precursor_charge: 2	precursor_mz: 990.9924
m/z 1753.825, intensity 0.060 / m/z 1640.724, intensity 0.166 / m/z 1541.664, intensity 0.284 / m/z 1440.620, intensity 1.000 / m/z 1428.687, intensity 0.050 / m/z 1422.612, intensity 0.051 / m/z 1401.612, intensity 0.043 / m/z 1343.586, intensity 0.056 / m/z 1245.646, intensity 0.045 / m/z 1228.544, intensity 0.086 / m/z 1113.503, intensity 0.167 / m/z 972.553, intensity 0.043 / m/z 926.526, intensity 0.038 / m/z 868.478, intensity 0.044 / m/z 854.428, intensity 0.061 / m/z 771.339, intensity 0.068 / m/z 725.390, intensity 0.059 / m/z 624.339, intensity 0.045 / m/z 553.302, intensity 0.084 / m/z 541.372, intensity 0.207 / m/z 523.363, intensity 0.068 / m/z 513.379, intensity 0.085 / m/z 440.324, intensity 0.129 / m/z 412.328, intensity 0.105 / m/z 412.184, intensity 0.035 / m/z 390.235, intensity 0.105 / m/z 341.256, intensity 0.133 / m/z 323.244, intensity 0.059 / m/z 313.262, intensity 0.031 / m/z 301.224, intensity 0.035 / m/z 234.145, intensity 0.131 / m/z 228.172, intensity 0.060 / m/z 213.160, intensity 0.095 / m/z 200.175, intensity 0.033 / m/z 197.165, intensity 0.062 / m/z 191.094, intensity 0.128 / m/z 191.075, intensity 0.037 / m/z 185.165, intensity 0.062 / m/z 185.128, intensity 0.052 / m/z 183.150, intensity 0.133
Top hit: KVIVTPDDGSDETAYGVSK 0.99
Mass error: +0.7 ppm | Explained intensity: 83% | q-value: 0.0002 | Measured neutral mass: 1979.970 Da | Residues whose order the peaks leave open: K1-V2, P6-D7, G9-D11, G16-V17, S18-K19
Matched peaks: int VI-CO (185.165), a2 (200.175), int VI (213.160), b2 (228.172), y2 (234.145), a3 (313.262), b3-H2O (323.244), b3 (341.256), y4 (390.235), a4 (412.328), b4 (440.324), a5 (513.379), b5-H2O (523.363), b5 (541.372), y5 (553.302), y6 (624.339), y7 (725.390), y15^2 (771.339), y8 (854.428), b8 (868.478), y11 (1113.503), y12 (1228.544), y14-H2O (1422.612), b14 (1428.687), y14 (1440.620), y15 (1541.664), y16 (1640.724), y17 (1753.825)

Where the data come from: Taxon: Streptomyces rimosus subsp. rimosus. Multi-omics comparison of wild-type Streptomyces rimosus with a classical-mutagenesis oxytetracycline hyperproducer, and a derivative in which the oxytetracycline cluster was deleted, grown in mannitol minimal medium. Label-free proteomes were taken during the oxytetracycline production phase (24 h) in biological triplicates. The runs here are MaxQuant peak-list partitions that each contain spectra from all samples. Recorded for this sample: material: cells. Proteolytic enzyme: trypsin. Spectrometer: Q Exactive HF. The peak lists were processed by MaxQuant, which moves fragments of known charge to their 1+ m/z.